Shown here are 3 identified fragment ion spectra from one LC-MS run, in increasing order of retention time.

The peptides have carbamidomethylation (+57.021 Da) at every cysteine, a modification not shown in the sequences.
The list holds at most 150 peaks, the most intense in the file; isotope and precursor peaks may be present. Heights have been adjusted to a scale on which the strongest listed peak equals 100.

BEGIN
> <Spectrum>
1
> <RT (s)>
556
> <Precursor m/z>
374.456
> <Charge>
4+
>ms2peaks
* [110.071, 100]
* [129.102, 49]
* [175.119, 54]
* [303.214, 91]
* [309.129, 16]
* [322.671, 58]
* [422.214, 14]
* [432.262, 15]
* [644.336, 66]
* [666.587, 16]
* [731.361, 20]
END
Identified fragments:
* 175.119 = y1
* 303.214 = y2
* 644.336 = y5
* 322.671 = y5 2+
* 731.361 = y6
* 422.214 = b4
* 309.129 = GNH internal
* 110.071 = imm. H
Candidates, best first:
#1 IGNHITKSPEDKR | 0.90
Organism: Homo sapiens; Observed mass: 1493.795 Da

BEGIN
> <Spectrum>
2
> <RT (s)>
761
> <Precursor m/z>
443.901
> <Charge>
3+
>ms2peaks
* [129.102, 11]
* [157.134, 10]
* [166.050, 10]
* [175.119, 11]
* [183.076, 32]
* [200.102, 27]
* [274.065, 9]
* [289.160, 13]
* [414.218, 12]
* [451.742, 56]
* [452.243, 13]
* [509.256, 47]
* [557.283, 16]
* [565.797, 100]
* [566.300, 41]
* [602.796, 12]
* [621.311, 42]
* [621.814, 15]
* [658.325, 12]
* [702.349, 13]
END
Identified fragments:
* 175.119 = y1
* 289.160 = y2
* 451.742 = y7 2+
* 509.256 = y8 2+
* 565.797 = y9 2+
* 200.102 = b2
* 557.283 = y4-NH3
* 658.325 = y5-NH3
* 621.311 = y10-NH3 2+
* 183.076 = b2-NH3
* 452.243 = y7 2+ isotope
* 566.300 = y9 2+ isotope
* 621.814 = y10-NH3 2+ isotope
Candidates, best first:
#1 AQIDNLTRENR | 0.99
Organism: Homo sapiens; Observed mass: 1328.681 Da

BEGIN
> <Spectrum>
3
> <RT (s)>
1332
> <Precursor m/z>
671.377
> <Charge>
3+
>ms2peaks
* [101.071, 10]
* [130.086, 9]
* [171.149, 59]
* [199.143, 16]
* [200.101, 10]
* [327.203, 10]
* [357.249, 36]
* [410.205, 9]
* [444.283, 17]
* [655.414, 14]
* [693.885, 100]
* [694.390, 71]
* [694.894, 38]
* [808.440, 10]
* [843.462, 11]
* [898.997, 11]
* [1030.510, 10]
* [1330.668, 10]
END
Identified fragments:
* 357.249 = y3
* 444.283 = y4
* 693.885 = y12 2+
* 843.462 = y15 2+
* 199.143 = b2
* 327.203 = b3
* 130.086 = y1-NH3
* 171.149 = a2
* 200.101 = QA internal
* 101.071 = imm. Q
* 694.390 = y12 2+ isotope
* 694.894 = y12 2+ 2nd isotope
Candidates, best first:
#1 VVQALDPFNSREVLSPLK | 0.90
Organism: Homo sapiens; Observed mass: 2011.109 Da

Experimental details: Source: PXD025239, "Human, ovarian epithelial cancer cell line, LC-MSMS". The sample was prepared from Homo sapiens. Recorded for this sample: strain: HeyA8; material: cells; genotype: ECM1 shRNA + HA-ECM1a wild type overexpression; extract: anti-HA co-IP, total cell lysate. Protease for the digest: trypsin. MS2 spectra: HCD, acquired on Q Exactive.